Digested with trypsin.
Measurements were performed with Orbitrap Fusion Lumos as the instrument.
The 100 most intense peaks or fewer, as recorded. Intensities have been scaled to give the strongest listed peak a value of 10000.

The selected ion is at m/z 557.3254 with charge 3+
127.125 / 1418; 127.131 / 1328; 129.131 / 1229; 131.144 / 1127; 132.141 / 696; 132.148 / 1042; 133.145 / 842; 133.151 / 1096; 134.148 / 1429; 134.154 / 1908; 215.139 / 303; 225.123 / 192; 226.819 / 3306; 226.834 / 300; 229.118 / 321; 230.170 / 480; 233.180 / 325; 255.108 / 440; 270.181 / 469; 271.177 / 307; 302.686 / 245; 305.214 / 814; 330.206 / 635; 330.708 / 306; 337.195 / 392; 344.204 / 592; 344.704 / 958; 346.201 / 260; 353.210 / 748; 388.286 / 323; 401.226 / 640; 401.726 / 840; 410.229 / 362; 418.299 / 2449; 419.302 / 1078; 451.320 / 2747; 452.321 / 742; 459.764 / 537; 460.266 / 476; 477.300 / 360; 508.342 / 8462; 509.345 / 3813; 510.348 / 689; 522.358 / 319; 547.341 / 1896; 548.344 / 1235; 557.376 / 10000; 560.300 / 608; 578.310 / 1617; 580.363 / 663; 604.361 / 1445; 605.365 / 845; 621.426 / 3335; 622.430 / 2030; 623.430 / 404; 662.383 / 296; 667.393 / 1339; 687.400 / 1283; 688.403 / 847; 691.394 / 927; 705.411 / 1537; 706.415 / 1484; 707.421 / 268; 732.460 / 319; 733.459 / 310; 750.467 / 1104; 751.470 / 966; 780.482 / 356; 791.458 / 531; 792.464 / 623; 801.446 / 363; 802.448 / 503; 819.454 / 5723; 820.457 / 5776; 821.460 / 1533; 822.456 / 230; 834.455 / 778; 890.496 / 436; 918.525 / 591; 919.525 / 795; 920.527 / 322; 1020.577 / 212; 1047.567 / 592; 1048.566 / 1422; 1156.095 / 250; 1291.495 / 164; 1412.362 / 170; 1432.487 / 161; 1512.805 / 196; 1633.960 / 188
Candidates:
1. (tmtpro)-DGTLQALSEK(tmtpro) (0.99)
Modifications: a TMTpro tag on the N-terminus and a TMTpro tag on K10; Formula: C60[13C]14H126N14[15N]4O24; Error: +0.0 ppm; Share of listed intensity explained: 35%; Bond coverage: 7 of 9; Stretches of unproven order: D1-T3
Assignments: y(1) +K(tmtpro) 451.32, y(2) +E 580.36, y(3) +S 667.39, y(4) +L 780.48, b(3) +(tmtpro)-DGT 578.31, b(4) +L 691.39, b(5) +Q 819.45, b(6) +A 890.50, b(3)-H2O 560.30, b(5)-H2O 801.45, a(5) 791.46, tag ion 305.21, reporter ion 127.13, reporter ion 127.13, reporter ion 129.13, reporter ion 131.14, reporter ion 132.14, reporter ion 132.15, reporter ion 133.15, reporter ion 133.15, reporter ion 134.15, reporter ion 134.15, y(1) M+1 452.32, b(5) M+1 820.46, b(5) M+2 821.46, b(5) M+3 822.46